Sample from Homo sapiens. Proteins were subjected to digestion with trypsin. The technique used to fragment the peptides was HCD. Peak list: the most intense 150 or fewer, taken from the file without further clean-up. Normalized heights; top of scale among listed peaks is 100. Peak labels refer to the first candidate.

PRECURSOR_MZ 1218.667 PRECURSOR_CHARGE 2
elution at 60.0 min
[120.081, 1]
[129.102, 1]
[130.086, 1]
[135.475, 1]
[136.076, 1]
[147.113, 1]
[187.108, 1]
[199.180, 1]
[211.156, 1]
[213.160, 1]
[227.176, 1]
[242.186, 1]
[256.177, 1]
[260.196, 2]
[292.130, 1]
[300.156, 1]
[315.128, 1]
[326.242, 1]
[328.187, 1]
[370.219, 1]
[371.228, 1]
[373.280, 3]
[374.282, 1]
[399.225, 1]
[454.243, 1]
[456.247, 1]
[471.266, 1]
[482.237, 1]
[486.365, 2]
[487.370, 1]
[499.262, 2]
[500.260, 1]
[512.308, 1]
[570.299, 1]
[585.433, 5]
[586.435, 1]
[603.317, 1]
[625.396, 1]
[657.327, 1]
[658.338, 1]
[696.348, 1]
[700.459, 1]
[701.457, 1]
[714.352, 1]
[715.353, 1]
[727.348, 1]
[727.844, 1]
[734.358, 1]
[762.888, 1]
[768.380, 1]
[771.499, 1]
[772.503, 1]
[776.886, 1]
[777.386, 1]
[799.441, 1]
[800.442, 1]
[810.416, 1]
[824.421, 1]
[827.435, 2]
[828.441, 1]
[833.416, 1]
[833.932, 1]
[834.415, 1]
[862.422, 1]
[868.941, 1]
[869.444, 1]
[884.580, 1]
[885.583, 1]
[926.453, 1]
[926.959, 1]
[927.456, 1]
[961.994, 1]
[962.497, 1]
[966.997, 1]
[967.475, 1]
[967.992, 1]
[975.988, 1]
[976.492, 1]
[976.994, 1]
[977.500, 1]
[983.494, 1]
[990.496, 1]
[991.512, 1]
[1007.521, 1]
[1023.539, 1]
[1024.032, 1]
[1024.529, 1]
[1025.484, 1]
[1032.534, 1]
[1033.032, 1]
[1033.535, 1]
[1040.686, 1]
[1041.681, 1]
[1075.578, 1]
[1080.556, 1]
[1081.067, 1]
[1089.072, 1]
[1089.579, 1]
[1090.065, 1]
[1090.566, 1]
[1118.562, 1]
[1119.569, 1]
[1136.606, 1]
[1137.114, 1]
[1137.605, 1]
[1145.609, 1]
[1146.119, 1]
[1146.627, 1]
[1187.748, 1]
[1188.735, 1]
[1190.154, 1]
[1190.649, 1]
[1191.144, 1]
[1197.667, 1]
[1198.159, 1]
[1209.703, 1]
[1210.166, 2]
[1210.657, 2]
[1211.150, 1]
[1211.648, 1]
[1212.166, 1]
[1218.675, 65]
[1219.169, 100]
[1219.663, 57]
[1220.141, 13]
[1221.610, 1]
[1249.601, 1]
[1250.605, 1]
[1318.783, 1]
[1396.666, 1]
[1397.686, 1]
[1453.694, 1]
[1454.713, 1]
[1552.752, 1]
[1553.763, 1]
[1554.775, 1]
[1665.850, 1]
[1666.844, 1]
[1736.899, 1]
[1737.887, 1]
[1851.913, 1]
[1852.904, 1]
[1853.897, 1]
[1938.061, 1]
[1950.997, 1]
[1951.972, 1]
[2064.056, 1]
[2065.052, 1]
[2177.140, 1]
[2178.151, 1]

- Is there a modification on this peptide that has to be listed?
  Negative.

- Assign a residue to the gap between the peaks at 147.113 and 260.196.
  Difference 113.083, in line with leucine or isoleucine (L/I) (residue mass 113.084).

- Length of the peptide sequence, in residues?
  22 residues in total.

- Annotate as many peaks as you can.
    147.113 y1 +K
  260.196 y2 +L
  373.280 y3 +L
  486.365 y4 +I
  585.433 y5 +V
  700.459 y6 +D
  771.499 y7 +A
  884.580 y8 +L
  1187.748 y11 +FGV
  1318.783 y12 +M
  1938.061 y18
  256.177 b2 +RV
  370.219 b3 +N
  499.262 b4 +E
  570.299 b5 +A
  657.327 b6 +S
  714.352 b7 +G
  827.435 b8 +L
  990.496 b9 +Y
  1118.562 b10 +Q
  1249.601 b11 +M
  1396.666 b12 +F
  1453.694 b13 +G
  727.348 b13^2
  1552.752 b14 +V
  776.886 b14^2
  1665.850 b15 +L
  833.416 b15^2
  1736.899 b16 +A
  868.941 b16^2
  1851.913 b17 +D
  926.453 b17^2
  1950.997 b18 +V
  975.988 b18^2
  2064.056 b19 +I
  1032.534 b19^2
  2177.140 b20 +L
  1089.072 b20^2
  1145.609 b21^2 +L
  129.102 y1-18
  130.086 y1-17
  242.186 y2-18
  482.237 b4-17
  696.348 b7-18
  810.416 b8-17
  824.421 b15-18^2
  966.997 b18-18^2
  967.475 b18-17^2
  1023.539 b19-18^2
  1024.032 b19-17^2
  1080.556 b20-17^2
  1136.606 b21-18^2
  1137.114 b21-17^2
  471.266 a4
  799.441 a8
  1090.566 a10
  1221.610 a11
  1210.166 precursor-17^2
  1218.675 precursor^2
  199.180 internal IL-28
  213.160 internal VL
  227.176 internal IL
  292.130 internal YQ
  300.156 internal LAD
  315.128 internal NEA
  326.242 internal VIL
  328.187 internal DVI
  399.225 internal VLAD
  120.081 immonium F
  136.076 immonium Y
  374.282 y3 M+1
  487.370 y4 M+1
  586.435 y5 M+1
  701.457 y6 M+1
  715.353 b7 M+1
  727.844 b13^2 M+1
  772.503 y7 M+1
  777.386 b14^2 M+1
  800.442 a8 M+1
  828.441 b8 M+1
  869.444 b16^2 M+1
  885.583 y8 M+1
  926.959 b17^2 M+1
  927.456 b17^2 M+2
  976.492 b18^2 M+1
  976.994 b18^2 M+2
  977.500 b18^2 M+3
  1024.529 b19-17^2 M+1
  1033.032 b19^2 M+1
  1033.535 b19^2 M+2
  1081.067 b20-17^2 M+1
  1089.579 b20^2 M+1
  1119.569 b10 M+1
  1146.119 b21^2 M+1
  1146.627 b21^2 M+2
  1219.169 precursor^2 M+1
  1219.663 precursor^2 M+2
  1250.605 b11 M+1
  1553.763 b14 M+1
  1554.775 b14 M+2
  1666.844 b15 M+1
  1852.904 b17 M+1
  1853.897 b17 M+2
  2065.052 b19 M+1
  2178.151 b20 M+1

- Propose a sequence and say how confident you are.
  {"RVNEASGLYQMFGVLADVILLK": "99%"}

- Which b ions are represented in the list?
  b2, b3, b4, b5, b6, b7, b8, b9, b10, b11, b12, b13, b14, b15, b16, b17, b18, b19, b20 and b21.

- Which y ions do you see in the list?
  y1, y2, y3, y4, y5, y6, y7, y8, y11, y12 and y18.

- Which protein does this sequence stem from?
  FAD-dependent oxidoreductase domain-containing protein 2 (FOXRED2, Q8IWF2), residues 439 to 460.

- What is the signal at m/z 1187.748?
  Identity of m/z 1187.748: y11 - the last 11 residues (FGVLADVILLK), charge 1+.